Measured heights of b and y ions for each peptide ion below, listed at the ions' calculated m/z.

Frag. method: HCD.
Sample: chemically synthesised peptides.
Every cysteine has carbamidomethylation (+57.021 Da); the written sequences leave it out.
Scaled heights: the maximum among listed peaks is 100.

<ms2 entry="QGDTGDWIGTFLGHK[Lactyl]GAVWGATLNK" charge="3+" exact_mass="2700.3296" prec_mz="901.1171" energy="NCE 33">
<mz>147.113 186.087 261.156 301.114 374.240 475.287 603.346 677.367 760.290 762.420 789.425 888.494 914.989 1016.552 1078.513 1150.595 1216.668 1258.632 1410.749</mz>
<y>35 31 100 14 22 32 44 14 8 8 49 18 24 54 16 16 19 9 25</y>
<label>"y1+" "b2+" "y2+" "b3+" "y3+" "y4+" "y6+" "y12++" "b7+" "y14++" "y7+" "y8+" "y17++" "y10+" "b20++" "y21++" "y11+" "y23++" "y13+"</label>
</ms2>

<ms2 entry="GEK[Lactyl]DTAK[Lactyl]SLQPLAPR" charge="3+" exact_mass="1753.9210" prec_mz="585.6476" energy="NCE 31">
<mz>172.108 175.119 187.071 272.172 277.176 302.135 343.209 387.187 437.711 441.264 456.293 481.227 502.214 537.769 553.346 603.262 674.299 681.404 742.386 794.488 849.457 874.415 881.520 961.447 1081.636 1202.590</mz>
<y>1 15 4 22 18 2 8 13 2 2 9 5 2 1 100 6 7 23 1 4 1 6 11 4 1 1</y>
<label>"y3++" "y1+" "b2+" "y2+" "y5++" "b5++" "y3+" "b3+" "b7++" "y8++" "y4+" "b8++" "b4+" "b9++" "y5+" "b5+" "b6+" "y6+" "b13++" "y7+" "y14++" "b7+" "y8+" "b8+" "y9+" "b10+"</label>
</ms2>

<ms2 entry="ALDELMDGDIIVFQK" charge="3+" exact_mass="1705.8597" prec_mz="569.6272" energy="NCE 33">
<mz>147.113 185.128 275.171 300.155 422.240 429.198 521.308 542.282 634.392 960.398</mz>
<y>34 26 24 24 84 45 100 29 82 27</y>
<label>"y1+" "b2+" "y2+" "b3+" "y3+" "b4+" "y4+" "b5+" "y5+" "b9+"</label>
</ms2>

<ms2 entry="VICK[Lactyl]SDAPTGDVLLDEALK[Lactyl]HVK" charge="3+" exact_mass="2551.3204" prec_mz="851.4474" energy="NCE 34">
<mz>147.113 213.160 583.356 696.440 714.856 896.520 1011.547 1124.631 1237.715</mz>
<y>100 57 50 44 41 53 99 94 61</y>
<label>"y1+" "b2+" "y4+" "y5+" "b13++" "y7+" "y8+" "y9+" "y10+"</label>
</ms2>